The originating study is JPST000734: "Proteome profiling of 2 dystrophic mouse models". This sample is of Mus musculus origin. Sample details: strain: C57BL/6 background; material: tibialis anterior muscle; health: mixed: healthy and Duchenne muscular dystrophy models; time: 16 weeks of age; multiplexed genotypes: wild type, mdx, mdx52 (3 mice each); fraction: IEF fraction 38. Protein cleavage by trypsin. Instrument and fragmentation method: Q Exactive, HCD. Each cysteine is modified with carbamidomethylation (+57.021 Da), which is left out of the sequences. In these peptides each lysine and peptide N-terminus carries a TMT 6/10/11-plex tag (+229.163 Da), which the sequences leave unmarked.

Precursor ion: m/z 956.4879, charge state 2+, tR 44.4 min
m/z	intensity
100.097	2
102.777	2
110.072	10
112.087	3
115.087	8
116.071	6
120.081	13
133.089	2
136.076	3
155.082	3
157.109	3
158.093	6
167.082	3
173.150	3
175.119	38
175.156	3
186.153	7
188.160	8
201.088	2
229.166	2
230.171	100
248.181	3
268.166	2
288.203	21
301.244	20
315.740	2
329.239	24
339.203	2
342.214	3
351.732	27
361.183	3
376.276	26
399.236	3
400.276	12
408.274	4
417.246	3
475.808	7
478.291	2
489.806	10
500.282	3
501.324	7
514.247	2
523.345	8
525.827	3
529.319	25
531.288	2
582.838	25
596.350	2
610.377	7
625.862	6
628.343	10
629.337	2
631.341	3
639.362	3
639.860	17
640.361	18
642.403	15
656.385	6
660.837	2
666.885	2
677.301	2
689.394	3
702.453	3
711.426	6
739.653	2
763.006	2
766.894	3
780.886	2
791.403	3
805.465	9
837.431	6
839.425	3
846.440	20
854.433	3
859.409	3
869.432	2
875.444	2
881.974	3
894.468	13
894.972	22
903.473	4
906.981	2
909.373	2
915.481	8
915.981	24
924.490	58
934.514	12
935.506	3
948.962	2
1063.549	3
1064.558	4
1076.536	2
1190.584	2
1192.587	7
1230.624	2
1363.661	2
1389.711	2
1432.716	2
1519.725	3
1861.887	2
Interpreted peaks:
175.119	y1 +R
288.203	y2 +L
417.246	y3 +E
329.239	b1 +V
400.276	b2 +A
529.319	b3 +E
642.403	b4 +L
805.465	b5 +Y
934.514	b6 +E
1063.549	b7 +E
1192.587	b8 +E
869.432	b12^2
157.109	y1-H2O
158.093	y1-NH3
399.236	y3-H2O
656.385	y5-CH4SO
301.244	a1
501.324	a3
924.490	precursor-CH4SO^2
112.087	imm R-NH3
136.076	imm Y
230.171	whole tag
1064.558	b7+i
ID: VAELYEEEM[Oxidation]RELR
Certainty: firm
Competing matches: nothing close
Formula: C79[13C]4H135N20[15N]O28S
Monoisotopic mass: 1910.9611 Da
Bond coverage: 11 of 12
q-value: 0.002
From protein: Desmin (Des, P31001)
Position in protein: 150-162
Protein's organism: Mus musculus
Measured neutral mass: 1910.961 Da